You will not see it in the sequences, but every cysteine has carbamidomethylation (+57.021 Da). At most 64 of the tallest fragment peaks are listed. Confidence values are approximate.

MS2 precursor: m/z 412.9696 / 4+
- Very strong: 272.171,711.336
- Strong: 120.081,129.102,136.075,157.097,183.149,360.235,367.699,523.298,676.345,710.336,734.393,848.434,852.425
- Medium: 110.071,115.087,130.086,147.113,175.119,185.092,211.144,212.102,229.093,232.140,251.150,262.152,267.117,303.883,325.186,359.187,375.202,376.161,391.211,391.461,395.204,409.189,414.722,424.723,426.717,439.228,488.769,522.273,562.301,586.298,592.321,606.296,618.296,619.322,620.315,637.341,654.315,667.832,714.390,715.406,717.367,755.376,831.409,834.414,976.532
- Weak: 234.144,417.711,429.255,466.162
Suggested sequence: SPINNFKNPNYGRK (very strong)
Modified residues: none
Molecular formula: C73H113N23O21
Calculated mass: 1647.8481 Da
Mass error: +0.7 ppm
Share of listed intensity explained: 48%
Measured neutral mass: 1647.849 Da
Peak labels: 147.113 [y1 +K], 360.235 [y3 +GR], 523.298 [y4 +Y], 262.152 [y4 2+], 637.341 [y5 +N], 734.393 [y6 +P], 367.699 [y6 2+], 848.434 [y7 +N], 424.723 [y7 2+], 976.532 [y8 +K], 488.769 [y8 2+], 562.301 [y9 2+ +F], 375.202 [y9 3+], 619.322 [y10 2+ +N], 676.345 [y11 2+ +N], 391.211 [y13 4+ +PI], 185.092 [b2 +SP], 129.102 [y1-H2O], 130.086 [y1-NH3], 620.315 [y5-NH3], 717.367 [y6-NH3], 359.187 [y6-NH3 2+], 831.409 [y7-NH3], 667.832 [y11-NH3 2+], 157.097 [a2], 325.186 [internal PIN], 376.161 [internal NNF], 439.228 [internal PINN], 586.298 [internal PINNF], 714.390 [internal PINNFK], 120.081 [imm(F)], 136.075 [imm(Y)], 391.461 [y13 4+ iso1]

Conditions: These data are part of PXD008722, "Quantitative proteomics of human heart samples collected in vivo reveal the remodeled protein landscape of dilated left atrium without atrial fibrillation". Species sampled: Homo sapiens. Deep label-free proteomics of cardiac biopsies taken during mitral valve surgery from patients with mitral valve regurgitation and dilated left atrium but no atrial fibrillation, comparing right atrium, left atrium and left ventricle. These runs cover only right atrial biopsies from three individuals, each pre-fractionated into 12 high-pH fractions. Conditions of this sample: material: right atrium biopsy; clinical group: mitral valve regurgitation; fraction: 3. Protein digestion was performed with trypsin. The measurements used Q Exactive as the mass spectrometer and HCD for fragmentation.